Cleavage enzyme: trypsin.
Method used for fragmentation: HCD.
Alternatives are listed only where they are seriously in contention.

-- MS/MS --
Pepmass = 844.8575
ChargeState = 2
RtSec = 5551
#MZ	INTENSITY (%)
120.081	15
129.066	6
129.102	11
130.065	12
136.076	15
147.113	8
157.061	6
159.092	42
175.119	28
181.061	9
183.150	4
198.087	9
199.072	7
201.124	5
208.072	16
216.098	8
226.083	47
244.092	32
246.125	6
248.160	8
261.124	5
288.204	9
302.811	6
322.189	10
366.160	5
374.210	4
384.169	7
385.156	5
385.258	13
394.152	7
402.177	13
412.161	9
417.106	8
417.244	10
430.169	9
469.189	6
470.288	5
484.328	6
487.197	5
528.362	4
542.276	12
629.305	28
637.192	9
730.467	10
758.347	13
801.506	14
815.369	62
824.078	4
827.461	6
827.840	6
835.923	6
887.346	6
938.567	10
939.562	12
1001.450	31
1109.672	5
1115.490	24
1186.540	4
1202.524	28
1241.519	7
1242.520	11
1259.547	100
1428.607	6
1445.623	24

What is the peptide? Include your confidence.
(+42.01)-NSWGSNWGESGYFR
Confidence: 90%
Close rivals: nothing close

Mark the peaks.
175.12 (y1), 322.19 (y2), 542.28 (y4), 629.31 (y5), 758.35 (y6), 815.37 (y7), 1001.45 (y8), 1115.49 (y9), 1202.52 (y10), 1259.55 (y11), 1445.62 (y12), 157.06 (b1), 244.09 (b2), 430.17 (b3), 487.20 (b4), 1242.52 (y11-NH3), 1428.61 (y12-NH3), 226.08 (b2-H2O), 412.16 (b3-H2O), 129.07 (a1), 216.10 (a2), 402.18 (a3), 120.08 (imm. F), 136.08 (imm. Y), 159.09 (imm. W)

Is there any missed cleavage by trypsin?
It has none.

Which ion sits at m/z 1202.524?
The peak at m/z 1202.524 is y10: the last 10 residues (SNWGESGYFR), charge 1+.